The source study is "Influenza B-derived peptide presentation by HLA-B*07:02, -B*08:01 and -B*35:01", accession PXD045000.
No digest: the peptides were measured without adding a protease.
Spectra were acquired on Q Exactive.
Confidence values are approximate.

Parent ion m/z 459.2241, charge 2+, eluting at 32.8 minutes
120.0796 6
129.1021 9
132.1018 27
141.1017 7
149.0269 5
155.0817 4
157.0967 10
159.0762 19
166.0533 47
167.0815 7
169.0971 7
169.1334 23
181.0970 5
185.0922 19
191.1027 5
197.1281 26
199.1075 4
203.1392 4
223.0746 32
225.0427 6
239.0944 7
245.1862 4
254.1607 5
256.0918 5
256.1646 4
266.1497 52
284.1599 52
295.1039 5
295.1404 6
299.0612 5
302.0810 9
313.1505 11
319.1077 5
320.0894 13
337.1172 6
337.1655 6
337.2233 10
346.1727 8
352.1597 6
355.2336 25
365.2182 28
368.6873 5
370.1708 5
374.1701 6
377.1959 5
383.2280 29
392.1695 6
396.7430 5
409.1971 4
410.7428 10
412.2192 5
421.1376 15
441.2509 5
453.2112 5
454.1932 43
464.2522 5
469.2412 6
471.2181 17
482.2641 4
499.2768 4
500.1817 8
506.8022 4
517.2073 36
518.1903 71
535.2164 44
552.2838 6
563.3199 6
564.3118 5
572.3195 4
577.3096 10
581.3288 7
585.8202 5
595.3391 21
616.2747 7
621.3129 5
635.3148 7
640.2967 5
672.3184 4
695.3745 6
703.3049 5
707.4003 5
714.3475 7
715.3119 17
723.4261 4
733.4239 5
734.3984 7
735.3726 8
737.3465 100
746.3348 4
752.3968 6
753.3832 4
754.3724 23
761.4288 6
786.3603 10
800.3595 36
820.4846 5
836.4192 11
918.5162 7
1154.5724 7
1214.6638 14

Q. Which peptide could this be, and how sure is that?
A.
1) VPSVPTNGM[Oxidation]: very high

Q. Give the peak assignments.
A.
ion	m/z
y1	166.0533
y2	223.0746
y3	337.1172
y5	535.2164
b2	197.1281
b3	284.1599
b4	383.2280
b6	581.3288
b7	695.3745
b8	752.3968
y2-CH4SO	159.0762
y3-H2O	319.1077
y3-NH3	320.0894
y4-NH3	421.1376
y5-CH4SO	471.2181
y5-H2O	517.2073
y5-NH3	518.1903
y6-H2O	616.2747
y7-H2O	703.3049
y8-CH4SO	754.3724
y8-H2O	800.3595
b3-H2O	266.1497
b4-H2O	365.2182
b6-H2O	563.3199
b8-NH3	735.3726
a2	169.1334
a3	256.1646
a4	355.2336
int. PS-CO	157.0967
int. PS-H2O	167.0815
int. PT-H2O	181.0970
int. PS	185.0922
int. PT	199.1075
int. PTN-H2O	295.1404
int. PTN	313.1505
int. PTNG	370.1708
int. VPTN	412.2192
int. PSVPT	482.2641

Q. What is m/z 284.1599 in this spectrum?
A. Peak m/z 284.1599 -> b3: the first 3 residues (VPS), charge 1+.

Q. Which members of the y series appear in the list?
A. y1, y2, y3 and y5.

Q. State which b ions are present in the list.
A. b2, b3, b4, b6, b7 and b8.